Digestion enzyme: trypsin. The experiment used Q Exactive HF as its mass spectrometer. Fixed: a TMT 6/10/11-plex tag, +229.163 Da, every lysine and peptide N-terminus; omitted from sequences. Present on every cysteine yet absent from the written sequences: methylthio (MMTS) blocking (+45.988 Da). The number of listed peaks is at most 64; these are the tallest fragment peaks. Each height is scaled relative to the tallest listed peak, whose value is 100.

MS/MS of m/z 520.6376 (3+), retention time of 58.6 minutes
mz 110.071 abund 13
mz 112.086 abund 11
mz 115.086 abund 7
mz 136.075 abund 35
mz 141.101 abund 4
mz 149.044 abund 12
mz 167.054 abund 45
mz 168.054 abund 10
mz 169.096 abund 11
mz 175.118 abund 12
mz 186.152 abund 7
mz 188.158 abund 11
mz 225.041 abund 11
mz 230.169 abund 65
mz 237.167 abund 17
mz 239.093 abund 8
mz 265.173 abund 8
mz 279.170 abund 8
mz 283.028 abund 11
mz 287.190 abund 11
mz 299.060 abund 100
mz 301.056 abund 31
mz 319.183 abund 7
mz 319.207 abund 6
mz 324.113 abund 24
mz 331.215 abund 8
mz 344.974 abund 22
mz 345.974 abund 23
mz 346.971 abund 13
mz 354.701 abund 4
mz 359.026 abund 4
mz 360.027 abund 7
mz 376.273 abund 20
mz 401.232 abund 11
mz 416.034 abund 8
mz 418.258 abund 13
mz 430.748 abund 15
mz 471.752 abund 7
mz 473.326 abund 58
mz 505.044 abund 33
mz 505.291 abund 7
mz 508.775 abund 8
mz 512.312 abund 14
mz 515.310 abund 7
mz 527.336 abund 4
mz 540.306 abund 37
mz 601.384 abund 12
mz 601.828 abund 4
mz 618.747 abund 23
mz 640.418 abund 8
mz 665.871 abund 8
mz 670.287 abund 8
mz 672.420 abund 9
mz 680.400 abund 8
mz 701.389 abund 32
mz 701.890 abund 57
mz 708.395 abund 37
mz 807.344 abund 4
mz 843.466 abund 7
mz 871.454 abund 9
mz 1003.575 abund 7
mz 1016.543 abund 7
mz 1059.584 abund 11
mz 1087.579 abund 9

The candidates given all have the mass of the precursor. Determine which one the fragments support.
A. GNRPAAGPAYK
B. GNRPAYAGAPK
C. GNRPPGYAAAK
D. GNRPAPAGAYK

Answer: B

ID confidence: near certain, 99%
Peaks accounted for:
ion	m/z
immonium R-NH3	112.086
immonium Y	136.075
tag ion	230.169
y2++	237.167
b3++	279.170
b1	287.190
b4-NH3++	319.183
b5-NH3++	354.701
y1	376.273
b2	401.232
b7-NH3++	471.752
y2	473.326
b8++	508.775
y3-NH3	527.336
b3-NH3	540.306
y4	601.384
y5	672.420
b5-NH3	708.395
b6-NH3	871.454
y8	1003.575
b8	1016.543
a9	1059.584
b9	1087.579